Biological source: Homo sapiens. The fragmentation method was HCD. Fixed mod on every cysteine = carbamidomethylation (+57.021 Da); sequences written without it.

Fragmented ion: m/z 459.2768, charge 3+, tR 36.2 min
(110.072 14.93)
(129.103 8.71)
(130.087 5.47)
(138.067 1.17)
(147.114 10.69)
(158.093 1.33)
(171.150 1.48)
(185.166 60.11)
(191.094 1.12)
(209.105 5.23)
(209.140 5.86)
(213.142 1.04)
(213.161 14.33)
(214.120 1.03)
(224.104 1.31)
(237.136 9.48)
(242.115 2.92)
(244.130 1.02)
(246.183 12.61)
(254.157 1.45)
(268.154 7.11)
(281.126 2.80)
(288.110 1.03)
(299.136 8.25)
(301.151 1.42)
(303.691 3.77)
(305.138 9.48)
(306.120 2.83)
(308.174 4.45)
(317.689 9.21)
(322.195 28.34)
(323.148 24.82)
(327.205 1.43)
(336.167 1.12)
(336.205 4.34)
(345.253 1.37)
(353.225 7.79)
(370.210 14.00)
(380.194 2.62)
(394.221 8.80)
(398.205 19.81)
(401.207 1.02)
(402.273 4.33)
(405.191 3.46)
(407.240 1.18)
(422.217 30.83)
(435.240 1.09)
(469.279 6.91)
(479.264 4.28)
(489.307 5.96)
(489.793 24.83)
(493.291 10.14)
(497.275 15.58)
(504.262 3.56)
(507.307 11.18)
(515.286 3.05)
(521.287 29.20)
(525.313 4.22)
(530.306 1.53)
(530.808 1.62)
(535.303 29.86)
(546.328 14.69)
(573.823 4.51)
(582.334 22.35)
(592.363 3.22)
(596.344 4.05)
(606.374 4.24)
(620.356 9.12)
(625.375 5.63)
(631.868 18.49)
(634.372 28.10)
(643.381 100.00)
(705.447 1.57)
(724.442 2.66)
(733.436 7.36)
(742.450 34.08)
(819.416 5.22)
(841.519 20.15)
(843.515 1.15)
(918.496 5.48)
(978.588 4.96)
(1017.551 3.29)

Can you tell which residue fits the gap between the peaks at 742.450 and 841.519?
Measured gap 99.069 versus residue mass 99.068: a match to valine (V).

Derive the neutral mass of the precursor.
The expression (m/z − 1.00728) × 3 evaluates to 1374.809 Da.

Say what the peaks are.
m/z 147.114: y1 +K
m/z 246.183: y2 +V
m/z 345.253: y3 +V
m/z 402.273: y4 +G
m/z 489.307: y5 +S
m/z 546.328: y6 +G
m/z 643.381: y7 +P
m/z 322.195: y7++
m/z 742.450: y8 +V
m/z 841.519: y9 +V
m/z 978.588: y10 +H
m/z 489.793: y10++
m/z 525.313: y11++ +A
m/z 582.334: y12++ +N
m/z 631.868: y13++ +V
m/z 213.161: b2 +LV
m/z 327.205: b3 +N
m/z 535.303: b5 +AH
m/z 268.154: b5++
m/z 634.372: b6 +V
m/z 317.689: b6++
m/z 733.436: b7 +V
m/z 129.103: y1-H2O
m/z 130.087: y1-NH3
m/z 625.375: y7-H2O
m/z 724.442: y8-H2O
m/z 573.823: y12-NH3++
m/z 407.240: b8-NH3++
m/z 479.264: b10-NH3++
m/z 185.166: a2
m/z 507.307: a5
m/z 606.374: a6
m/z 705.447: a7
m/z 209.105: int AH
m/z 209.140: int HV-CO
m/z 214.120: int VN
m/z 224.104: int PGS-H2O
m/z 237.136: int HV
m/z 242.115: int PGS
m/z 244.130: int SGV
m/z 299.136: int PGSG
m/z 301.151: int GSGV
m/z 308.174: int AHV
m/z 323.148: int NAH
m/z 336.205: int HVV
m/z 398.205: int PGSGV
m/z 422.217: int VNAH
m/z 497.275: int PGSGVV
m/z 110.072: imm(H)

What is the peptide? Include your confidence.
1) LVNAHVVPGSGVVK: near certain

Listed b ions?
b2, b3, b5, b6 and b7.

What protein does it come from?
Uridine 5'-monophosphate synthase (UMPS, P11172), residues 339 to 352.

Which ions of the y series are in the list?
y1, y2, y3, y4, y5, y6, y7, y8, y9, y10, y11, y12 and y13.

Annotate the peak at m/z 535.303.
m/z 535.303: b5, the first 5 residues (LVNAH), charge 1+.